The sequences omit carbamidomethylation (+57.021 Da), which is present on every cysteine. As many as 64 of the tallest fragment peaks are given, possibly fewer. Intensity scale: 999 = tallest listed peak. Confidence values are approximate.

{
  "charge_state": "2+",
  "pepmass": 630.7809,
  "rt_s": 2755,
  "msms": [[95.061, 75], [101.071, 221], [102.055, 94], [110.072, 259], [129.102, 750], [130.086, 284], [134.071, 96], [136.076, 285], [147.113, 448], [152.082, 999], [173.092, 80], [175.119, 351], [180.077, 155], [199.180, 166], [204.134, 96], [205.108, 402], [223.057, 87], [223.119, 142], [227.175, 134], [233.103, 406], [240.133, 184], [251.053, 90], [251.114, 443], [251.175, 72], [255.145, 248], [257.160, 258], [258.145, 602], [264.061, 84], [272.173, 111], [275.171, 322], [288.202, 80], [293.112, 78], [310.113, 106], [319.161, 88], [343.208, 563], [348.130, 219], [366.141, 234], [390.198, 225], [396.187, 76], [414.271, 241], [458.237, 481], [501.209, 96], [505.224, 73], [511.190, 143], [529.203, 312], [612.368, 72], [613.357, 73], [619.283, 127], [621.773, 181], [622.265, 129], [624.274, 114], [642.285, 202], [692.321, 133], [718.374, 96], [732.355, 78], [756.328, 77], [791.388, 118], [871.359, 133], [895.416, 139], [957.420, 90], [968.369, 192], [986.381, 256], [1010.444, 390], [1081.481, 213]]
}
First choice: [Acetyl]-HADYLNDDQK (highly likely, 85%)
Mods: acetylation on the N-terminus
Chemical formula: C53H77N15O21
Explained intensity: 65%
Bond coverage: 9 of 9
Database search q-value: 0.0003
Protein's organism: Mus musculus
Observed mass: 1259.547 Da
Fragment ions:
101.071,imm. Q
110.072,imm. H
129.102,y1-H2O
130.086,y1-NH3
136.076,imm. Y
147.113,y1
152.082,a1
180.077,b1
223.119,a2
233.103,b2-H2O
251.114,b2
257.160,y2-H2O
258.145,y2-NH3
275.171,y2
348.130,b3-H2O
366.141,b3
390.198,y3
501.209,a4
505.224,y4
511.190,b4-H2O
529.203,b4
621.773,prec-H2O++
622.265,prec-NH3++
624.274,b5-H2O
642.285,b5
732.355,y6
756.328,b6
871.359,b7
895.416,y7
968.369,b8-H2O
986.381,b8
1010.444,y8
1081.481,y9

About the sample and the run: Derived from Mus musculus. Proteolytic enzyme: trypsin. These spectra were measured on Q Exactive Plus.